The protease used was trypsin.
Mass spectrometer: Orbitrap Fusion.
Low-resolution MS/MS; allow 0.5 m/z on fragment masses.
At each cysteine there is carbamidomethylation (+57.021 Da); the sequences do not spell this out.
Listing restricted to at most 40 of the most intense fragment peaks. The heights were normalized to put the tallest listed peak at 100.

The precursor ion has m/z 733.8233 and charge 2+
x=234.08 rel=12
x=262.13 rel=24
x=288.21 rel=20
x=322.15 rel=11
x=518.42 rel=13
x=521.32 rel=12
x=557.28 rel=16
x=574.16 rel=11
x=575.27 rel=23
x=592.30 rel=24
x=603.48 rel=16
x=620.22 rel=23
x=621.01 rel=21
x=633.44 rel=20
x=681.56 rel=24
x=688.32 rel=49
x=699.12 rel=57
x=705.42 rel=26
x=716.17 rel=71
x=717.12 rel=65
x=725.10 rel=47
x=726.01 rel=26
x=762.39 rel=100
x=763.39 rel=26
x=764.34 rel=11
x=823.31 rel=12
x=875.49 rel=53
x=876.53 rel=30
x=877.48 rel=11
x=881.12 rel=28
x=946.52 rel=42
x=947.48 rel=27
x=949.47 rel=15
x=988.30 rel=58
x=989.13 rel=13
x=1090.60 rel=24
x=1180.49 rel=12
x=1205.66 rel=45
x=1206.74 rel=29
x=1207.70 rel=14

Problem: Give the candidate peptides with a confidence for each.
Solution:
#1 NFDGSAIEDDDIR | confident

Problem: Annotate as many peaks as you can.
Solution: y2 (288.21); y4 (518.42); y5 (633.44); y6 (762.39); y7 (875.49); y8 (946.52); y10 (1090.60); y11 (1205.66); y11^2 (603.48); b2 (262.13); b5 (521.32); b6 (592.30); b7 (705.42); b9 (949.47); b6-NH3 (575.27); b7-NH3 (688.32); a2 (234.08); p-H2O^2 (725.10); y6 iso1 (763.39); y7 iso1 (876.53); y8 iso1 (947.48); y11 iso1 (1206.74)

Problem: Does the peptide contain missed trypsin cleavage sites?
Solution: Missed sites: 0.

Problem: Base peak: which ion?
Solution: m/z 762.39 is y6: the last 6 residues (EDDDIR), charge 1+.

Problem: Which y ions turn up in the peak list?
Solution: y2, y4, y5, y6, y7, y8, y10 and y11.